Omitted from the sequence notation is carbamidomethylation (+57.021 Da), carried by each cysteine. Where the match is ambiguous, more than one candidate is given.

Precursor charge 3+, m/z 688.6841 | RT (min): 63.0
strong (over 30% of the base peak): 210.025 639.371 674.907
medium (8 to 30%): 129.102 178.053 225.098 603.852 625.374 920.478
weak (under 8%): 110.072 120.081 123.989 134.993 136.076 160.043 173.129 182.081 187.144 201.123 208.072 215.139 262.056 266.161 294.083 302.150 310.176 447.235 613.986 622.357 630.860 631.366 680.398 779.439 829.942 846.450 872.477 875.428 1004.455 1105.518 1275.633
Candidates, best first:
  SHPPIGTVGLTEDEAIHKY [0.99]
PTMs: none | Mass error: -0.9 ppm | Intensity explained: 17% | Protein match: Glutathione reductase, mitochondrial (GSR, P00390) | Position in protein: 417-435 | Organism: Homo sapiens | Order not shown by the fragments: S1-H2, P3-V8, T11-E12, D13-I16
Peaks accounted for: 110.072 immonium H; 136.076 immonium Y; 182.081 y1; 225.098 b2; 310.176 y2; 447.235 y3; 613.986 y17+++; 846.450 b9; 875.428 y7; 920.478 y17++; 1105.518 y9; 1275.633 y11

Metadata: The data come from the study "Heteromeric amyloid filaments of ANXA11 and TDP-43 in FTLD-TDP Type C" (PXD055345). Sample origin: Homo sapiens. Recorded for this sample: material: prefrontal cortex, sarkosyl-insoluble filament extract; clinical group: FTLD-TDP type C; extract: sarkosyl-insoluble, chymotrypsin digest; fraction: 3. Proteins were cut into peptides with chymotrypsin. How were the spectra acquired? On Q Exactive Plus, using HCD.